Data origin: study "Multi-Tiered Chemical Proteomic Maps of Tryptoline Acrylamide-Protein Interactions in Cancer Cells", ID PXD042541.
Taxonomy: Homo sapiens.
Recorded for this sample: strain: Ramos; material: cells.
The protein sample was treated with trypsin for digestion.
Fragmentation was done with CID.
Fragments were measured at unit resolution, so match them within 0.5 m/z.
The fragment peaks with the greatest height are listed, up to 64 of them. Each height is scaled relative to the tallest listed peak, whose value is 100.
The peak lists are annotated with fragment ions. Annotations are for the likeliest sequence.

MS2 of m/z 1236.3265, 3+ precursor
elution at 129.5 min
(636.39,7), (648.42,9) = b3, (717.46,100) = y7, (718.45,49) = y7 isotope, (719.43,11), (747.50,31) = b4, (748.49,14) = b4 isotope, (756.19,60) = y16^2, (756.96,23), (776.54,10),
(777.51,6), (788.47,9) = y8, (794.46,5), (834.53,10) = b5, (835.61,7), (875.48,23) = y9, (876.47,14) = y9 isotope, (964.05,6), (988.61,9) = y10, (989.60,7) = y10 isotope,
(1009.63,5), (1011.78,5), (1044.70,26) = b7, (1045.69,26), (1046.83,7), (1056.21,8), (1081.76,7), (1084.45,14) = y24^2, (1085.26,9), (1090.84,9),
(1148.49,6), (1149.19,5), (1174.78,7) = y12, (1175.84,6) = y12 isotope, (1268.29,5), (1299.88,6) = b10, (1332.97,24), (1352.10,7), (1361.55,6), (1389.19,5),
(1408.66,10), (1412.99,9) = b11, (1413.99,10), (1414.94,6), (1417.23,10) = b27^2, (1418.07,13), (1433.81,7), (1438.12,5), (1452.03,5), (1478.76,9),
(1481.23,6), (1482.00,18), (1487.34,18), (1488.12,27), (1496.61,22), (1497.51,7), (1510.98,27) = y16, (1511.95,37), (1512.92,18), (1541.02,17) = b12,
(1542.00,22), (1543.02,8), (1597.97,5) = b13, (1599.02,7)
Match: [TMTpro]-DEVVSPLPSALQGPSGSLSAPPAASVISAPPSSSSR
Assignment confidence: 90%
Elemental formula: C154[13C]7H265N41[15N]2O56; Calculated mass: 3705.9386 Da; Error: +5.1 ppm; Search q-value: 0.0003; Measured neutral mass: 3705.958 Da; Order not shown by the fragments: D1-V3, P6-L7, P8-A10, P14-A20, P21-A24, S25-V26, P30-R36